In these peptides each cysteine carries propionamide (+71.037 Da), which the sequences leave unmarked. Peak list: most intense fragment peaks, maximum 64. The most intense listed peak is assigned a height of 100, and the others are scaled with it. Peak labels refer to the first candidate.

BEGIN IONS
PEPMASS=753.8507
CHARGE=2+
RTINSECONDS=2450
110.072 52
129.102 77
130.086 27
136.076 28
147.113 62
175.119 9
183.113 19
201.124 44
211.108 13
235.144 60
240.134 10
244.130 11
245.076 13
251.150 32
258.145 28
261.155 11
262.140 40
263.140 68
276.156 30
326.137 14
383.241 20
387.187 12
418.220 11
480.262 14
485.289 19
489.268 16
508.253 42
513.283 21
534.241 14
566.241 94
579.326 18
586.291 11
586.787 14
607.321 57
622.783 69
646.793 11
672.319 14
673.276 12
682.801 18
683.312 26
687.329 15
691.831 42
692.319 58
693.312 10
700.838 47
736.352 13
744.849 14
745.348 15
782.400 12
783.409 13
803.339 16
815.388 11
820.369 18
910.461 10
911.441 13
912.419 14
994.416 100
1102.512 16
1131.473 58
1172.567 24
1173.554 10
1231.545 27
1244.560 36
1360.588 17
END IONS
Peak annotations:
mz,ion
147.11,y1 +K
276.16,y2 +E
534.24,y4 +EE
820.37,y7 +QGT
994.42,y8 +C
1131.47,y9 +H
566.24,y9 2+
1244.56,y10 +L
622.78,y10 2+
672.32,y11 2+ +V
263.14,b2 +YV
513.28,b4 +LH
687.33,b5 +C
815.39,b6 +Q
1231.55,b10
1360.59,b11 +E
129.10,y1-H2O
130.09,y1-NH3
258.15,y2-H2O
387.19,y3-H2O
803.34,y7-NH3
235.14,a2
485.29,a4
744.85,prec-H2O 2+
251.15,int(LH)
110.07,H immonium
136.08,Y immonium
745.35,prec-H2O 2+ 13C
Best match: YVLHCQGTEEEK [very strong]
Precursor mass error: +3.2 ppm
Organism: Homo sapiens
Order taken from the database: G7-T8

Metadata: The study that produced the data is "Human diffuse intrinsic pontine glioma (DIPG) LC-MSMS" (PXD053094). Organism: Homo sapiens. Digestion of the proteins employed trypsin. Fragment spectra were generated by HCD and measured on Q Exactive HF.